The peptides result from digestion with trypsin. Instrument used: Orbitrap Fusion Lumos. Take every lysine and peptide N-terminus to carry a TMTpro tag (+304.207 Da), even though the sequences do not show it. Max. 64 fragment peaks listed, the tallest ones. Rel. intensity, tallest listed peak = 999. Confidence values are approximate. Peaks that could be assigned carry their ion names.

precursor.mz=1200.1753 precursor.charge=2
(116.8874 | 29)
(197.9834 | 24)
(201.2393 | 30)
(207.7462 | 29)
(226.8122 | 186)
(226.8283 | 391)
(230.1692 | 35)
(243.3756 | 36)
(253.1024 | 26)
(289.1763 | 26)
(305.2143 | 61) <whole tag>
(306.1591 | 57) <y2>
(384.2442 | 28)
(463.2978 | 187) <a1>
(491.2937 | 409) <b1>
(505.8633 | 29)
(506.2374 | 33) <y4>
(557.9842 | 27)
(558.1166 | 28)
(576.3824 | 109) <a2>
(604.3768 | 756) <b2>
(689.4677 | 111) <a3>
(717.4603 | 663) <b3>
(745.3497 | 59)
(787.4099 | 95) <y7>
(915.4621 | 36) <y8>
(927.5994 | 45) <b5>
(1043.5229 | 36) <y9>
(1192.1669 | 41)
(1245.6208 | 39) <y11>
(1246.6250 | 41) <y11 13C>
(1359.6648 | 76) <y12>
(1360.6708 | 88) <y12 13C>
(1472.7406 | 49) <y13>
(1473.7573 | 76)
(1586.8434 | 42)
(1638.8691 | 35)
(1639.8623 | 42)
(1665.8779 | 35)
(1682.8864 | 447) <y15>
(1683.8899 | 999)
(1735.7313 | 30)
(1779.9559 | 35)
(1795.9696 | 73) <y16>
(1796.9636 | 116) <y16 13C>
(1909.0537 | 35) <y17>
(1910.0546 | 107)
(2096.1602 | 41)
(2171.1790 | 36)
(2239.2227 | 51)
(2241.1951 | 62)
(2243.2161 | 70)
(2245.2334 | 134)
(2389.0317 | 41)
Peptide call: WLIPLLNTTQQPALAEMR, firm
PTMs: only the fixed ones
Theoretical neutral mass: 2398.3367 Da
Intensity explained: 55%
Bonds covered: 11 of 17
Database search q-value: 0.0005
Measured neutral mass: 2398.336 Da